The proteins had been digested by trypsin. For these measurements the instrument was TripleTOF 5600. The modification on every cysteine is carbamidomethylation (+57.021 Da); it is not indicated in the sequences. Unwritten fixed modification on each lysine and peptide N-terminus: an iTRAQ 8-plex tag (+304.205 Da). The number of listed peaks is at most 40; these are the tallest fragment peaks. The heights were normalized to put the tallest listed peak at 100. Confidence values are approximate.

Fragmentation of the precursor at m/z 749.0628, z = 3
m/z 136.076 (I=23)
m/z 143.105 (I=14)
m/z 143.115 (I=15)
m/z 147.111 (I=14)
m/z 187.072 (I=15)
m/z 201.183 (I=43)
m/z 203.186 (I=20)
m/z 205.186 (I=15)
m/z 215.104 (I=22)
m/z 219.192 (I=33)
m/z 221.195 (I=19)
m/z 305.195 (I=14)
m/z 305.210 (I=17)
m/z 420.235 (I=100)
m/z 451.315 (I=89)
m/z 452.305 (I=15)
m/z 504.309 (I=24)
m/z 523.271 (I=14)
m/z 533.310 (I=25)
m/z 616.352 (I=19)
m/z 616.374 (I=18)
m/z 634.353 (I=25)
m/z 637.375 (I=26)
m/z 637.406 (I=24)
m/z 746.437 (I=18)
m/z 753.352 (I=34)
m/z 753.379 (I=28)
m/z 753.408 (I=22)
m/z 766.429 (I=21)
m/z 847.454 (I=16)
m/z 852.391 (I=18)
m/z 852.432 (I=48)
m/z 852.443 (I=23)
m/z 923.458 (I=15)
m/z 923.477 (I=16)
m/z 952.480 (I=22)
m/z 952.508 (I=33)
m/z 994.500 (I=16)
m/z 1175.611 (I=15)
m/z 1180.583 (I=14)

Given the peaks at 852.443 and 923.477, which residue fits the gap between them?
They sit 71.034 apart, and that matches alanine (A) (residue mass 71.037).

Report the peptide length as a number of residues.
The peptide is 15 residues long.

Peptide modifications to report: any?
Yes. Mods: oxidation on M1.

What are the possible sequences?
M(+15.99)ATEVAADALGEEWK (0.90)

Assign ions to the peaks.
451.315 -> y(1), 637.406 -> y(2), 753.379 -> b(4), 766.429 -> y(3), 852.443 -> b(5), 923.477 -> b(6), 952.508 -> y(5), 994.500 -> b(7), 1180.583 -> b(9)

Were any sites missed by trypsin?
None present.